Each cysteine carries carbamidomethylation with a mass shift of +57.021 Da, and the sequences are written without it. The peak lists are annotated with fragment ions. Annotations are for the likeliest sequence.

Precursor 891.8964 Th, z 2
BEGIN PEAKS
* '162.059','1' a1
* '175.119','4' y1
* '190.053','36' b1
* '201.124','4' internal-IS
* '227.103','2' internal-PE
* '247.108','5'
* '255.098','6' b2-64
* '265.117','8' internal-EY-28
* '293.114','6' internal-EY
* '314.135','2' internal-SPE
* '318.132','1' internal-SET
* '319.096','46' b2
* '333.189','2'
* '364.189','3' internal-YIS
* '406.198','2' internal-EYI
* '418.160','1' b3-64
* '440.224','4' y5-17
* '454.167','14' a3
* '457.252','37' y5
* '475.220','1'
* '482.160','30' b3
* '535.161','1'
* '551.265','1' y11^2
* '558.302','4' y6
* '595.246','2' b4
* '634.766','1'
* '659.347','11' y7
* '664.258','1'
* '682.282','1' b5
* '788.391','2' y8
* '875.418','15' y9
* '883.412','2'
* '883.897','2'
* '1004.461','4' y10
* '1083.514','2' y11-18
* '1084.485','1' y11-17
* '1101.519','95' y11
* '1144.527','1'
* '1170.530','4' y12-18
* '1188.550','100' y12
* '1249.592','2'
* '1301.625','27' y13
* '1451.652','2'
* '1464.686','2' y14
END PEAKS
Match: [+42.0106]-M[+15.9949]EYISPESETTPGGAR [99%]
Modified residues: acetylation on the N-terminus and oxidation on M1; Elemental formula: C74H115N19O30S; Monoisotopic mass: 1781.7778 Da; Precursor error: +0.3 ppm; Cleavages seen: 12 of 15; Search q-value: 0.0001; Taxon: Trichoplusia ni; Observed mass: 1781.778 Da; Order not fixed by the main ion series: P12-A15

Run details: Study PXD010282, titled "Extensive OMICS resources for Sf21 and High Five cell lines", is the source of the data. Organisms in this study: Spodoptera frugiperda and Trichoplusia ni. Experimental condition: strain: High Five; material: cells; extract: tryptic peptides, high pH reversed-phase prefractionated; method: MaxQuant Andromeda peak list, HCD FTMS. The protein sample was treated with trypsin for digestion. The peak lists were processed by MaxQuant, which moves fragments of known charge to their 1+ m/z.